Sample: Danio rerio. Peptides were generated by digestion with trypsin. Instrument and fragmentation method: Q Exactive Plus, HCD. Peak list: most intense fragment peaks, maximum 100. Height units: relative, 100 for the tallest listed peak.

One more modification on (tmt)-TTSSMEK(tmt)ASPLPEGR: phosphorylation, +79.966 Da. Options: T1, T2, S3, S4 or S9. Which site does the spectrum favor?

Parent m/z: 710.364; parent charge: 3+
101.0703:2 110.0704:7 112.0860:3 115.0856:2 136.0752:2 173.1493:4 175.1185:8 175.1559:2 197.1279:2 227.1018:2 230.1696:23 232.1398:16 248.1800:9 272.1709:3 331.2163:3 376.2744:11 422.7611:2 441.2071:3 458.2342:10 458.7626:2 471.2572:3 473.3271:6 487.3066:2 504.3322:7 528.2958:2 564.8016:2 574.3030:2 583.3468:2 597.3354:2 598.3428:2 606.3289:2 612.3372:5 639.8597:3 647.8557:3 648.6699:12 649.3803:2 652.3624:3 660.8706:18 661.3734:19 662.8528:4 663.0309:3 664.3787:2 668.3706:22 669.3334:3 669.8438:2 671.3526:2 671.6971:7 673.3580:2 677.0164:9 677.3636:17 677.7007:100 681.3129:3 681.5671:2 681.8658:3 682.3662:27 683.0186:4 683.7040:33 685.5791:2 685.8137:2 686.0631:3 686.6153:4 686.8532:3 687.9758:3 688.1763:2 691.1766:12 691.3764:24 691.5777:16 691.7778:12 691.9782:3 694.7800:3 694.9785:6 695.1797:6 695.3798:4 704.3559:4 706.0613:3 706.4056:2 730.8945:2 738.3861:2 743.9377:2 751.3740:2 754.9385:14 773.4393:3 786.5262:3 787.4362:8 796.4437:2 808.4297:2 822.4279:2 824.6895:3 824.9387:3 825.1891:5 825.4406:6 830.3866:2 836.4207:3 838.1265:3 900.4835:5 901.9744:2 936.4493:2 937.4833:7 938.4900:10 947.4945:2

b4+ at 606.3289, b7++ at 612.3372 and b8++ at 647.8557 will fit S9 but will not fit S4. The observation of b4+ at 606.3289, b7++ at 612.3372 and b8++ at 647.8557 is consistent with S9 and inconsistent with S3. The assignment to S9 agrees with b4+ at 606.3289, b7++ at 612.3372 and b8++ at 647.8557, while the assignment to T2 does not. The modification resides on S9; written in full, (tmt)-TTSSMEK(tmt)AS(ph)PLPEGR.

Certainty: secure, 99%
Explained peaks:
ion	m/z
Imm-R-NH3	112.0860
y1+	175.1185
intact tag	230.1696
y2+	232.1398
b1+	331.2163
y4-NH3+	441.2071
y4+	458.2342
y9-H3PO4++	583.3468
b4+	606.3289
b7++	612.3372
b8++	647.8557
y6+	668.3706
prec-H3PO4+++	677.7007
b9-H3PO4++	682.3662
prec-H2O+++	704.3559
b10-H3PO4++	730.8945
b11-H3PO4++	787.4362
y8-H3PO4+	808.4297
b11++	836.4207
b13-H3PO4++	900.4835